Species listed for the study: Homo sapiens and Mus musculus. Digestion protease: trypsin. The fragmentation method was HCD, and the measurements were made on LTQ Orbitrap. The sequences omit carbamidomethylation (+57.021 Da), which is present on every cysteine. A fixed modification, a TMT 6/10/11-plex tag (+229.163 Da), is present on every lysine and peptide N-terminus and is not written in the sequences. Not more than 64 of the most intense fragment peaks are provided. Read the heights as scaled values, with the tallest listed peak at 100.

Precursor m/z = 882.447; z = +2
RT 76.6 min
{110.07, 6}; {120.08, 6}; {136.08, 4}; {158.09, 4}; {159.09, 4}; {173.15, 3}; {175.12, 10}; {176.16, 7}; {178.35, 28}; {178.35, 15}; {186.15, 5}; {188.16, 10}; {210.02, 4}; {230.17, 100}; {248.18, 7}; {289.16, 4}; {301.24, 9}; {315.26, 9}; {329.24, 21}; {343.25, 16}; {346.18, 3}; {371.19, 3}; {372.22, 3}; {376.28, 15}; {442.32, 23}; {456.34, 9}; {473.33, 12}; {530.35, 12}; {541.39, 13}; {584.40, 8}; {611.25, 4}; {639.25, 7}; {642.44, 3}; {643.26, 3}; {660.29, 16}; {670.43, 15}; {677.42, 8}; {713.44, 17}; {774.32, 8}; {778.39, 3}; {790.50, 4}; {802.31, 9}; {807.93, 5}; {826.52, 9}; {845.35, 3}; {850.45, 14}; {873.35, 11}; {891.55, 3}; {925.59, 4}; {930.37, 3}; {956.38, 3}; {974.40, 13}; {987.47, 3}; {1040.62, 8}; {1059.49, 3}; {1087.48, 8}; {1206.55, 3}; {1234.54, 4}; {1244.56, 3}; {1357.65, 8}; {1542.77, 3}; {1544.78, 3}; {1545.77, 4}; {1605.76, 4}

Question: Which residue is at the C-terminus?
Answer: Arginine [R].

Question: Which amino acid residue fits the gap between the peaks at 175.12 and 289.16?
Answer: A difference of 114.04 is observed; it matches asparagine (N), residue mass 114.04.

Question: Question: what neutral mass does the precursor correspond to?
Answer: First m/z − 1.00728, then × 2: 1762.879 Da.

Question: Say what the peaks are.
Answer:
ion	m/z
y1 +R	175.12
y2 +N	289.16
b1 +L	343.25
b2 +L	456.34
b3 +Q	584.40
b4 +E	713.44
b5 +I	826.52
b6 +V	925.59
b7 +D	1040.62
y1-NH3	158.09
y5-CH4SO	660.29
y8-CH4SO	987.47
y10-CH4SO	1244.56
y11-CH4SO	1357.65
a1	315.26
precursor-CH4SO^2	850.45
tag ion	230.17

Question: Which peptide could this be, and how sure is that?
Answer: {"LLQEIVDQCM(ox)NR": "firm, 99%"}

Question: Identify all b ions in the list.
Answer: b1, b2, b3, b4, b5, b6 and b7.

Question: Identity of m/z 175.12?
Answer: What appears at m/z 175.12 is y1, namely the last residue (R), charge 1+.